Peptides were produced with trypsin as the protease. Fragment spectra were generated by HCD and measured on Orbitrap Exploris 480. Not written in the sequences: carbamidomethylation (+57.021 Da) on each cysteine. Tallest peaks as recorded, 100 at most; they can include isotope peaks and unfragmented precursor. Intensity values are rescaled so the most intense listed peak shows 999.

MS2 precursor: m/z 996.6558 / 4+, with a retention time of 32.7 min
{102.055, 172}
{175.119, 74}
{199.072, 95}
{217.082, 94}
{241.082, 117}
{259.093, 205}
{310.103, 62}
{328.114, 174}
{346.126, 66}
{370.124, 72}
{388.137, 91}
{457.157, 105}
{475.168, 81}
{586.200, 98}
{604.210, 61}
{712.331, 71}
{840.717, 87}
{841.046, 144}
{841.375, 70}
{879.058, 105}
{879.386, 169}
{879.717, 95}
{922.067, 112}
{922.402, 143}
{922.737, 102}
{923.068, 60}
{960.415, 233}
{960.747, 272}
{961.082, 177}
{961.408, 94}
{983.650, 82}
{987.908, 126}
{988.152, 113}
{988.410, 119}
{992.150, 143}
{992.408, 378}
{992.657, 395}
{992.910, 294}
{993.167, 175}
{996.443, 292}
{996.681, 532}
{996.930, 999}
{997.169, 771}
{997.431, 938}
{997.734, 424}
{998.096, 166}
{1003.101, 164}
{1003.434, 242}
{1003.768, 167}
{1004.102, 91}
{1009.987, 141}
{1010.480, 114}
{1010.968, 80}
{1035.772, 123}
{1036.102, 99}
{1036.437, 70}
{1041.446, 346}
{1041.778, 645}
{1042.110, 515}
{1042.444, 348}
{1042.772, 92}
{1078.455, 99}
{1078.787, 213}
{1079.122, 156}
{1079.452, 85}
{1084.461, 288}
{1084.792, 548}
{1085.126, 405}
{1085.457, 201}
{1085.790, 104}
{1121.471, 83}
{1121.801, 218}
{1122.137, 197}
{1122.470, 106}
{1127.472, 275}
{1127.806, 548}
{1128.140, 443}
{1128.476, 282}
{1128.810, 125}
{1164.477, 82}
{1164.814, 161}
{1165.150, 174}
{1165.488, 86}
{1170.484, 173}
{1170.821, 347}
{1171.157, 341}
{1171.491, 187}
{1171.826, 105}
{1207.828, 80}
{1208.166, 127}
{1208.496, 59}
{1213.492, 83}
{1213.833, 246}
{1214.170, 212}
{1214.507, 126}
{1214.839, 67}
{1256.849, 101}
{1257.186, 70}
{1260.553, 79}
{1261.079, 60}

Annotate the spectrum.
175.119 y1 +R, 1009.987 y17(2+), 1260.553 y21(2+), 840.717 y21(3+), 879.058 y22(3+) +D, 922.067 y23(3+) +E, 960.415 y24(3+) +D, 1003.101 y25(3+) +Q, 1041.446 y26(3+) +D, 1084.461 y27(3+) +E, 1127.472 y28(3+) +E, 1170.484 y29(3+) +E, 1213.492 y30(3+) +E, 217.082 b2 +ES, 346.126 b3 +E, 475.168 b4 +E, 604.210 b5 +E, 199.072 b2-H2O, 328.114 b3-H2O, 457.157 b4-H2O, 586.200 b5-H2O, 102.055 a1, 992.150 p-H2O(4+), 992.408 p-NH3(4+), 241.082 int. EE-H2O, 259.093 int. EE, 370.124 int. EEE-H2O, 388.137 int. EEE, 841.046 y21(3+) M+1, 841.375 y21(3+) M+2, 879.386 y22(3+) M+1, 879.717 y22(3+) M+2, 922.402 y23(3+) M+1, 922.737 y23(3+) M+2, 923.068 y23(3+) M+3, 960.747 y24(3+) M+1, 961.082 y24(3+) M+2, 961.408 y24(3+) M+3, 992.657 p-NH3(4+) M+1, 992.910 p-NH3(4+) M+2, 993.167 p-NH3(4+) M+3, 1003.434 y25(3+) M+1, 1003.768 y25(3+) M+2, 1004.102 y25(3+) M+3, 1010.480 y17(2+) M+1, 1041.778 y26(3+) M+1, 1042.110 y26(3+) M+2, 1042.444 y26(3+) M+3, 1084.792 y27(3+) M+1, 1085.126 y27(3+) M+2, 1085.457 y27(3+) M+3, 1127.806 y28(3+) M+1, 1128.140 y28(3+) M+2, 1128.476 y28(3+) M+3, 1170.821 y29(3+) M+1, 1171.157 y29(3+) M+2, 1171.491 y29(3+) M+3, 1213.833 y30(3+) M+1, 1214.170 y30(3+) M+2, 1214.507 y30(3+) M+3

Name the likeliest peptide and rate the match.
ESEEEEEDQDEDEEQDKESQESEGSESQREPRR
Probability correct: 0.99

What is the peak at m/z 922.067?
m/z 922.067 is y23(3+): the last 23 residues (EDEEQDKESQESEGSESQREPRR), charge 3+.

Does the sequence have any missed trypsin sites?
3 left uncut: after K17, R29 and R32.

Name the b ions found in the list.
b2, b3, b4 and b5.